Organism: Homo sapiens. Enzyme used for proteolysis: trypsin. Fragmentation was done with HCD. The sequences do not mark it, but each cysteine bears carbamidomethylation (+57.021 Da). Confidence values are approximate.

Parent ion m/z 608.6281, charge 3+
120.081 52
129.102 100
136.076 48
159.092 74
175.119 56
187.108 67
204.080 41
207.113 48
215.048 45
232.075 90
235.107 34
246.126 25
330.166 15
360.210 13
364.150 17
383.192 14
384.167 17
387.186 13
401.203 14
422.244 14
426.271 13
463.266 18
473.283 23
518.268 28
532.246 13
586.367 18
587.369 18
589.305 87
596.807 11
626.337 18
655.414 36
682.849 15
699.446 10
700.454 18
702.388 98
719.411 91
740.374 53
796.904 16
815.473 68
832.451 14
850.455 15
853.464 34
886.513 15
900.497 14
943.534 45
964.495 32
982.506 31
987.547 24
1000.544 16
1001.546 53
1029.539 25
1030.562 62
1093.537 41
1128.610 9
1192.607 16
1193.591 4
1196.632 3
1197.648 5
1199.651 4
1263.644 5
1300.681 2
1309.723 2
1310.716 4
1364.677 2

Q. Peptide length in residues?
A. 16 residues in total.

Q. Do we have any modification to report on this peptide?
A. Yes, the following: oxidation on M15.

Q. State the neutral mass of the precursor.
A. A neutral mass of 1822.862 Da follows from (m/z − 1.00728) × 3.

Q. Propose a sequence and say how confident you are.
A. ACLDTAVENMPSLKM[Oxidation]K (prob. 99%)

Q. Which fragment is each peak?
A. 422.24 y3+; 719.41 y6+; 360.21 y6++; 850.46 y7+; 964.50 y8+; 1093.54 y9+; 1192.61 y10+; 596.81 y10++; 1263.64 y11+; 682.85 y12++; 796.90 y14++; 232.08 b2+; 129.10 y1-H2O+; 655.41 y6-CH4SO+; 702.39 y6-NH3+; 900.50 y8-CH4SO+; 1029.54 y9-CH4SO+; 1128.61 y10-CH4SO+; 1199.65 y11-CH4SO+; 204.08 a2+; 330.17 int. LDT; 387.19 int. DTAV; 401.20 int. LDTA; 426.27 int. PSLK

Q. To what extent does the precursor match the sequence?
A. The calculated m/z comes out at 608.6282, for an error of -0.1 ppm.

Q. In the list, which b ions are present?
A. b2.

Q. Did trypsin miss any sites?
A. 1 missed, following K14.